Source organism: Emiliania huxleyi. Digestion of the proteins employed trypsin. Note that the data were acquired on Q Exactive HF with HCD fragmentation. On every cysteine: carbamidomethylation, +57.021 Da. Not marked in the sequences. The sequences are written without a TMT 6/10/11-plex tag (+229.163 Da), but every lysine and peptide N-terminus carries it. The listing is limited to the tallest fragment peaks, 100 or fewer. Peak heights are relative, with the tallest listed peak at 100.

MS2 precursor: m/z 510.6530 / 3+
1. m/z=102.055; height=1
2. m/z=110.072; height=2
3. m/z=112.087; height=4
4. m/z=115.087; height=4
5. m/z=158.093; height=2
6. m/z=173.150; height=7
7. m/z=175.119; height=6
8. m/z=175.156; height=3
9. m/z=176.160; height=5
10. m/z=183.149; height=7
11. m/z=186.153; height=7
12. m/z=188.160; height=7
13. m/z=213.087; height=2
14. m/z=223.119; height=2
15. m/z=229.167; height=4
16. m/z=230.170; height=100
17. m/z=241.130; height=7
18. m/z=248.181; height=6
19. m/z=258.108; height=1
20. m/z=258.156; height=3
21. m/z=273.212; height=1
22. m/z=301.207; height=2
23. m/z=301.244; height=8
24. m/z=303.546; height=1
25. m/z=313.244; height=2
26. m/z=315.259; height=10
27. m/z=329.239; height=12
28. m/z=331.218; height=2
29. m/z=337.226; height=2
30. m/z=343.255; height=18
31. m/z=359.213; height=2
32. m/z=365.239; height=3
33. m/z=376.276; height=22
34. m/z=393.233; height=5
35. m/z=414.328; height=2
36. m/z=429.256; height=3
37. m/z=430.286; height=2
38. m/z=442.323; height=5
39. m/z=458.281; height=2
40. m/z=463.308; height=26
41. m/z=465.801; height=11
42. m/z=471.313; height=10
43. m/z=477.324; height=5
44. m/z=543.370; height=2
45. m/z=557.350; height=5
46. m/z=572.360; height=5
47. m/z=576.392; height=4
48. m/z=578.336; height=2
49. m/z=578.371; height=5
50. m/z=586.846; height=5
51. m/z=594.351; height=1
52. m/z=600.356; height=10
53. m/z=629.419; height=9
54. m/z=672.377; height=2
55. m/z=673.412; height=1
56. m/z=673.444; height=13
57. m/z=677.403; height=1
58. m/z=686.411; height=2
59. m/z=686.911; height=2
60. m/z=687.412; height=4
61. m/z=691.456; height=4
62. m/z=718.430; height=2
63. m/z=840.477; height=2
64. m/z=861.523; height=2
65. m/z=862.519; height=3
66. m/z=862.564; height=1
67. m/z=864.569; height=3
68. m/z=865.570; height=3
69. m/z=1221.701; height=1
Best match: IQETRPISK
Match probability: 0.99
Elemental formula: C62[13C]8H122N16[15N]2O19; Precursor error: +1.9 ppm; Intensity explained: 57%; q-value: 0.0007; Stretches of unproven order: T4-R5
Fragment ions: 102.055 is imm. E; 112.087 is imm. R-NH3; 230.170 is whole tag; 315.259 is a(1); 337.226 is y(4)²⁺; 343.255 is b(1); 376.276 is y(1); 429.256 is b(5)²⁺; 463.308 is y(2); 465.801 is y(6)²⁺; 471.313 is b(2); 572.360 is a(3); 576.392 is y(3); 594.351 is y(8)²⁺; 600.356 is b(3); 673.444 is y(4); 840.477 is b(5)-NH3